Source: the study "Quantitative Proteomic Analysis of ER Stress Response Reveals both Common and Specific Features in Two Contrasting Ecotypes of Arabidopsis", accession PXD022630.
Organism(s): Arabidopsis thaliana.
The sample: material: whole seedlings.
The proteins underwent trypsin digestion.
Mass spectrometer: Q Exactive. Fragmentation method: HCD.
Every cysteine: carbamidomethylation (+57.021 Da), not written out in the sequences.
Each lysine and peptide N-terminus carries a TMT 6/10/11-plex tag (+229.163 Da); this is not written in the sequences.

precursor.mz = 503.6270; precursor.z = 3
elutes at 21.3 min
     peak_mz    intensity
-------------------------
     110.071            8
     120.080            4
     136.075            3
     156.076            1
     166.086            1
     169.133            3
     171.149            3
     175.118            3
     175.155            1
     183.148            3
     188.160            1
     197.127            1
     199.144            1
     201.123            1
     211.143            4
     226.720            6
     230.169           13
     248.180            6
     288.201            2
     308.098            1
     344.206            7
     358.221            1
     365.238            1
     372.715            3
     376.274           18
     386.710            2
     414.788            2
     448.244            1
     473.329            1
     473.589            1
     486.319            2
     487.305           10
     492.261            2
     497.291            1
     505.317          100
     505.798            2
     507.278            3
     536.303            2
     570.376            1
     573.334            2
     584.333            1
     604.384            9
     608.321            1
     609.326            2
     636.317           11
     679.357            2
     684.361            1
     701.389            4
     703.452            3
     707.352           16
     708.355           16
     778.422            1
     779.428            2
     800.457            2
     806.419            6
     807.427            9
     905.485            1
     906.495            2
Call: NYEAVVVEK (confident, 99%)
Elemental formula: C63[13C]8H115N13[15N]2O20; Calculated mass: 1507.8652 Da; Explained intensity: 63%; Backbone bonds with an ion: 7 of 8; Order taken from the database: N1-Y2
Peaks accounted for: 136.075 imm Y; 171.149 VV-CO internal; 199.144 VV internal; 230.169 tag ion; 376.274 y(1); 487.305 y(2)-H2O; 505.317 y(2); 507.278 b(2); 604.384 y(3); 608.321 a(3); 636.317 b(3); 679.357 a(4); 703.452 y(4); 707.352 b(4); 778.422 a(5); 806.419 b(5); 905.485 b(6)